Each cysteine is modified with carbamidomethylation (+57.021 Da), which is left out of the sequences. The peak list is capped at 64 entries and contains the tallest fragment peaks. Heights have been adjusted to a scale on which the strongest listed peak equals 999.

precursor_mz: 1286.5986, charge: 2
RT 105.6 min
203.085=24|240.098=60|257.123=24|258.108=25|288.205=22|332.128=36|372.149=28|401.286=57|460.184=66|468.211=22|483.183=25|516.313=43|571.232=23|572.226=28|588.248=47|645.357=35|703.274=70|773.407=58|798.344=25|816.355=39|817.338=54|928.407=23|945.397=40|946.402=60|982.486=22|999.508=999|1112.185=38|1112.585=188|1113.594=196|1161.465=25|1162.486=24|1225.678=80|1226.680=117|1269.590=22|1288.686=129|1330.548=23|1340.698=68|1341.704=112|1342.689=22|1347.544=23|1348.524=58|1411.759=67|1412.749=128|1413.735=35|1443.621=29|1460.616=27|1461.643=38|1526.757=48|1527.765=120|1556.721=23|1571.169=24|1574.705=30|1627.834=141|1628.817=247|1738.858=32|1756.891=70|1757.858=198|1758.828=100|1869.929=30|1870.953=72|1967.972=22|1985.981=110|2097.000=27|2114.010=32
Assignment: MAEQQDLETDADLLPEQEDLIR
Conf.: almost certain, 99%
Modified residues: none | Intensity explained: 61% | Species: Cricetulus griseus | Order not fixed by the main ion series: M1-A2, P15-E16, I21-R22
Fragment matches: 203.085 [b2], 240.098 [int. EQ-18], 257.123 [int. QQ], 258.108 [int. EQ], 288.205 [y2], 332.128 [b3], 372.149 [int. QQD], 401.286 [y3], 460.184 [b4], 516.313 [y4], 588.248 [b5], 645.357 [y5], 703.274 [b6], 773.407 [y6], 798.344 [b7-18], 816.355 [b7], 945.397 [b8], 982.486 [y8-17], 999.508 [y8], 1112.585 [y9], 1113.594 [y9 13C], 1161.465 [b10], 1225.678 [y10], 1226.680 [y10 13C], 1340.698 [y11], 1347.544 [b12], 1411.759 [y12], 1443.621 [b13-17], 1460.616 [b13], 1526.757 [y13], 1627.834 [y14], 1738.858 [y15-18], 1756.891 [y15], 1869.929 [y16], 1967.972 [y17-17]

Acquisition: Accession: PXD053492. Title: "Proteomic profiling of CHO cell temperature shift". This sample is of Cricetulus griseus origin. Conditions of this sample: strain: CHO-K1 (monoclonal antibody producing); material: cells; medium: SFM-II; treatment: temperature shift to 31 °C. Protease for the digest: trypsin. How were the spectra acquired? On Orbitrap Eclipse, using HCD.